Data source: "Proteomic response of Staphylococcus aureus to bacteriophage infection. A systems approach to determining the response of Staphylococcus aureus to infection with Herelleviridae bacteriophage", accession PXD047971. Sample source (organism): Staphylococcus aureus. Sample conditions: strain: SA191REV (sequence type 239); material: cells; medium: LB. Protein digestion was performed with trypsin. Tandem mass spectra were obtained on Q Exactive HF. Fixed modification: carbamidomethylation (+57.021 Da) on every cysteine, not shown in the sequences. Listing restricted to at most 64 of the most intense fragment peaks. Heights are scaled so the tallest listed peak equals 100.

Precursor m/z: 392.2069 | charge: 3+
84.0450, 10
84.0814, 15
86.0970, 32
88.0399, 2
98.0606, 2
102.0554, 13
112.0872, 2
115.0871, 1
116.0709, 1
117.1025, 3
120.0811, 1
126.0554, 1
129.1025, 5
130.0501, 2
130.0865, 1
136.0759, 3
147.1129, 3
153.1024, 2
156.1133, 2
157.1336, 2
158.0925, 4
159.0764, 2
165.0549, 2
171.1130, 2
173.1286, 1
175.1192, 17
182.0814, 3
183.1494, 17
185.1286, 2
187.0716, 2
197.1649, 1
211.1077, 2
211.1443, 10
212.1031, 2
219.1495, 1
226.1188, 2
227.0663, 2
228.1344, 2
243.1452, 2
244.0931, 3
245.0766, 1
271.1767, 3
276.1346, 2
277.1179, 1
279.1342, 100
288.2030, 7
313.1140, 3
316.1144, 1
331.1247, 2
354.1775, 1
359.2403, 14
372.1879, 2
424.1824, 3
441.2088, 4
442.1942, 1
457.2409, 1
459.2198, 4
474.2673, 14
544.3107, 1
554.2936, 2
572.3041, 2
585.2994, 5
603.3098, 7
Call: KNESLEDALR - almost certain, 99%
PTMs: none; Intensity explained: 48%; Cleavages seen: 8 of 9; From protein: Small ribosomal subunit protein bS21 (rpsU, P66520); Position in protein: 8-17; Species: Staphylococcus aureus; Precursor neutral mass: 1173.599 Da; Residues whose order the peaks leave open: K1-N2
Fragment matches: 175.12: y(1); 288.20: y(2); 359.24: y(3); 474.27: y(4); 603.31: y(5); 243.15: b(2); 372.19: b(3); 459.22: b(4); 572.30: b(5); 158.09: y(1)-NH3; 271.18: y(2)-NH3; 457.24: y(4)-NH3; 585.30: y(5)-H2O; 226.12: b(2)-NH3; 354.18: b(3)-H2O; 441.21: b(4)-H2O; 442.19: b(4)-NH3; 554.29: b(5)-H2O; 544.31: a(5); 313.11: internal NES-H2O; 316.11: internal EDA; 331.12: internal NES; 84.05: immonium E-H2O; 84.08: immonium K-NH3; 86.10: immonium L/I; 88.04: immonium D; 102.06: immonium E; 112.09: immonium R-NH3